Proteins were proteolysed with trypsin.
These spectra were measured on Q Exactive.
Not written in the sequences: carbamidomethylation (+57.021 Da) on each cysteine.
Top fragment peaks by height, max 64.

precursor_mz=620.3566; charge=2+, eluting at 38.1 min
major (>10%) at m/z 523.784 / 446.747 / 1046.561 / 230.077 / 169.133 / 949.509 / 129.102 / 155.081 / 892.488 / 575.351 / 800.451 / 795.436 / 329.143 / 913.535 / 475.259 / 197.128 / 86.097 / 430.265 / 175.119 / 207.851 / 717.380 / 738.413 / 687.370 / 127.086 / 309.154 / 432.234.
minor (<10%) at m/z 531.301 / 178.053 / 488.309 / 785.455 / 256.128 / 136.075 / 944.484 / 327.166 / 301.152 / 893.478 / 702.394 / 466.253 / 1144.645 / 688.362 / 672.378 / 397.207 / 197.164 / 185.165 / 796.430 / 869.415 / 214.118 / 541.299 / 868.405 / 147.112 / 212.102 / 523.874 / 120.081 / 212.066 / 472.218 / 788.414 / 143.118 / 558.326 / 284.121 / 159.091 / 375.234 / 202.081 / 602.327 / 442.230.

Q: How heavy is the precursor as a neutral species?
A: 1238.699 Da; that is (m/z − 1.00728) times 2.

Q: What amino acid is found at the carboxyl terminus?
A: R = arginine.

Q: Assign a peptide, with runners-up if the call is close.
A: PGTAIVVDNVVR [0.98]

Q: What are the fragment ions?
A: 949.509 is b10-NH3; 155.081 is b2; 800.451 is y7; 329.143 is internal-VDN; 913.535 is y8; 86.097 is Imm-L/I; 175.119 is y1; 127.086 is a2; 309.154 is b4-H2O; 256.128 is b3; 327.166 is b4; 602.327 is y5